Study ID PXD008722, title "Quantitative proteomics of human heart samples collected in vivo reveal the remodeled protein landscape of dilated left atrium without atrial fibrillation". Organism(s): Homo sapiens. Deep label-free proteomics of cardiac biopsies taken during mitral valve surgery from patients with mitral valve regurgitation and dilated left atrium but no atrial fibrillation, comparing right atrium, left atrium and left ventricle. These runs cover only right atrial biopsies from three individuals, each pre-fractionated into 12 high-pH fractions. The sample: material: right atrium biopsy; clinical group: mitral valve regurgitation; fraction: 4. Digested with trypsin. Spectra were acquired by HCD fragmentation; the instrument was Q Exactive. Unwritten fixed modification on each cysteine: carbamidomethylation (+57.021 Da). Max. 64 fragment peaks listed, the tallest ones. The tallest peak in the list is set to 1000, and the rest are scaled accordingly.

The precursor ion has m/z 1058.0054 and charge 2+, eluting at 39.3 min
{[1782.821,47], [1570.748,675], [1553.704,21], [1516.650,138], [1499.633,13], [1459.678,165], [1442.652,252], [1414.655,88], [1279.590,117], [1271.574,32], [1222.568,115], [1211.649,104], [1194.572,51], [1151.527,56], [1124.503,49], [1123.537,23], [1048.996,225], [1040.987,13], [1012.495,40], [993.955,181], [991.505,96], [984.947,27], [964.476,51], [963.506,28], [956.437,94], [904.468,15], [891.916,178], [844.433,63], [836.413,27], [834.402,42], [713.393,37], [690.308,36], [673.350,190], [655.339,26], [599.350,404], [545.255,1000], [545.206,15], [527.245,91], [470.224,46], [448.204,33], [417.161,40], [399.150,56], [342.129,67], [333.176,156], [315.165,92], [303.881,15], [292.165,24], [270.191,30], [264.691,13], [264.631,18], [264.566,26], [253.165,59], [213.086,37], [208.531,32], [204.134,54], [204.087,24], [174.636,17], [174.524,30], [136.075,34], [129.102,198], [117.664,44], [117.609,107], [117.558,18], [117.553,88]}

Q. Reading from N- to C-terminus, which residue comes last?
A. Lysine (K).

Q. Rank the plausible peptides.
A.
1. IRITDNMFCAGYKPDEGK (confidence 0.99)

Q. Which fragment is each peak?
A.
204.13 y2 +GK
333.18 y3 +E
448.20 y4 +D
545.26 y5 +P
673.35 y6 +K
836.41 y7 +Y
964.48 y9 +AG
1124.50 y10 +C
1271.57 y11 +F
1516.65 y13 +NM
270.19 b2 +IR
599.35 b5 +ITD
713.39 b6 +N
844.43 b7 +M
991.51 b8 +F
1151.53 b9 +C
1222.57 b10 +A
1279.59 b11 +G
1442.65 b12 +Y
1570.75 b13 +K
834.40 b14^2 +P
1782.82 b15 +D
891.92 b15^2
956.44 b16^2 +E
984.95 b17^2 +G
129.10 y1-H2O
315.17 y3-H2O
527.25 y5-H2O
655.34 y6-H2O
1499.63 y13-NH3
253.17 b2-NH3
963.51 a8
1123.54 a9
1194.57 a10
1414.66 a12
1049.00 parent-H2O^2
213.09 internal PD
292.17 internal YK
342.13 internal PDE
399.15 internal PDEG
470.22 internal KPDE
136.08 imm(Y)

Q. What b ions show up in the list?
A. b2, b5, b6, b7, b8, b9, b10, b11, b12, b13, b14, b15, b16 and b17.

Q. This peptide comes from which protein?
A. Prothrombin (F2, P00734), residues 542 to 559.

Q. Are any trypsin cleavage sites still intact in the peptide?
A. Cleavage did not occur after R2; the total is 1.

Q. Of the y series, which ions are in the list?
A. y2, y3, y4, y5, y6, y7, y9, y10, y11 and y13.